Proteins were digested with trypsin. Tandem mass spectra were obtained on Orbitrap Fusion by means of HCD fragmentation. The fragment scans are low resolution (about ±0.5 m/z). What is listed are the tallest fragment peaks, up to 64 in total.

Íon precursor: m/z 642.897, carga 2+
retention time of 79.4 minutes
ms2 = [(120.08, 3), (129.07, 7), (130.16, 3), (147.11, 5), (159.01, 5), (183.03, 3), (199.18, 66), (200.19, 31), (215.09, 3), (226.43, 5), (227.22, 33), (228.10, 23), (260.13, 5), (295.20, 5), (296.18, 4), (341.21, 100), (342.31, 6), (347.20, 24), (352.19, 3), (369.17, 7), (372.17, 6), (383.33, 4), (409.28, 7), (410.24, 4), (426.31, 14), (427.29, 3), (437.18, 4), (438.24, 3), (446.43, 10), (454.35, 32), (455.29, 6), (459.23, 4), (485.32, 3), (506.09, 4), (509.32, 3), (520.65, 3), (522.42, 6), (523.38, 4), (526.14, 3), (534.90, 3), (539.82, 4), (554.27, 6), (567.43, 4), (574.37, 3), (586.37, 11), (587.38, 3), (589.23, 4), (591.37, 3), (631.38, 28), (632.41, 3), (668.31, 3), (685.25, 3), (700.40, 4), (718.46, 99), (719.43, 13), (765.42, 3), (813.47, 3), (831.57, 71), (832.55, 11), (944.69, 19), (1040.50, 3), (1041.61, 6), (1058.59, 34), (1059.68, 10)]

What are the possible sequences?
{"LINLISGQVSIK": "99%"}

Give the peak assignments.
147.11 (y1), 260.13 (y2), 347.20 (y3), 446.43 (y4), 574.37 (y5), 631.38 (y6), 718.46 (y7), 831.57 (y8), 944.69 (y9), 1058.59 (y10), 586.37 (y11(2+)), 227.22 (b2), 341.21 (b3), 454.35 (b4), 567.43 (b5), 129.07 (y1-H2O), 700.40 (y7-H2O), 813.47 (y8-H2O), 1041.61 (y10-NH3), 199.18 (a2), 426.31 (a4), 455.29 (b4 iso1), 632.41 (y6 iso1), 719.43 (y7 iso1), 832.55 (y8 iso1), 1059.68 (y10 iso1)

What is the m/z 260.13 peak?
The ion observed at m/z 260.13 is y2. It represents the last 2 residues (IK), charge 1+.